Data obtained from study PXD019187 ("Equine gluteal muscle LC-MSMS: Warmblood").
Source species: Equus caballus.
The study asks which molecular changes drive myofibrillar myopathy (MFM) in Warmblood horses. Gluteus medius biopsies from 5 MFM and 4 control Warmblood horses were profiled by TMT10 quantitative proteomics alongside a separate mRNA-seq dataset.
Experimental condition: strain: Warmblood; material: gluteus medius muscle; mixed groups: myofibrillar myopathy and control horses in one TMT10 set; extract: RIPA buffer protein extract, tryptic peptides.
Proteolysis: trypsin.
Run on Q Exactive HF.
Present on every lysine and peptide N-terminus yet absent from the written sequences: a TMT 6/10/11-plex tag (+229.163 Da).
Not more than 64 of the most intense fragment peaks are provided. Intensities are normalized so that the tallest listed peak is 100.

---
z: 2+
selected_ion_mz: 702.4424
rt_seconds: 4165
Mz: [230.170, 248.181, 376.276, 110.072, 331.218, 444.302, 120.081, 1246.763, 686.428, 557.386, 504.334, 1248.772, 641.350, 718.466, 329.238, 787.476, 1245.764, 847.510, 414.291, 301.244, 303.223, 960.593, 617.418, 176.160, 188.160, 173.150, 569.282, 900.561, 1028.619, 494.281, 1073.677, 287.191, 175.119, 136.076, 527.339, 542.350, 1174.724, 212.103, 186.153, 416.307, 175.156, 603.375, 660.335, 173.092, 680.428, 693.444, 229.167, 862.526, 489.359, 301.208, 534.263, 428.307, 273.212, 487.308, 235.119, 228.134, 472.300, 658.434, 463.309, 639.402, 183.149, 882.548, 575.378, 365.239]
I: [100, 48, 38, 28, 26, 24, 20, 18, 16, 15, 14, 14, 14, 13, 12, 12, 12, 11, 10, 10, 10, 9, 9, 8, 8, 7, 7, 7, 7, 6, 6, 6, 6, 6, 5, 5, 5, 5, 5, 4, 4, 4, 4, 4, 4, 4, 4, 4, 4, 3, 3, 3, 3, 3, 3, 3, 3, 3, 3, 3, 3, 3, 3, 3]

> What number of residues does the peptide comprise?
8 residues in total.

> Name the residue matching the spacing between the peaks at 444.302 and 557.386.
A residue mass of 113.084, that of leucine or isoleucine (L/I), matches the observed gap of 113.084.

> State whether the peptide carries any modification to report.
None.

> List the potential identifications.
TLLETLQK, almost certain, 99%

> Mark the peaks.
230.170 -> whole tag, 303.223 -> a1, 331.218 -> b1, 376.276 -> y1, 416.307 -> a2, 444.302 -> b2, 487.308 -> y2-NH3, 504.334 -> y2, 557.386 -> b3, 617.418 -> y3, 658.434 -> a4, 686.428 -> b4, 693.444 -> parent-H2O++, 718.466 -> y4, 787.476 -> b5, 847.510 -> y5, 882.548 -> b6-H2O, 900.561 -> b6, 960.593 -> y6, 1028.619 -> b7, 1073.677 -> y7

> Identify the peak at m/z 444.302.
That's b2 at m/z 444.302, in other words the first 2 residues (TL), charge 1+.

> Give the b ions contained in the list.
b1, b2, b3, b4, b5, b6 and b7.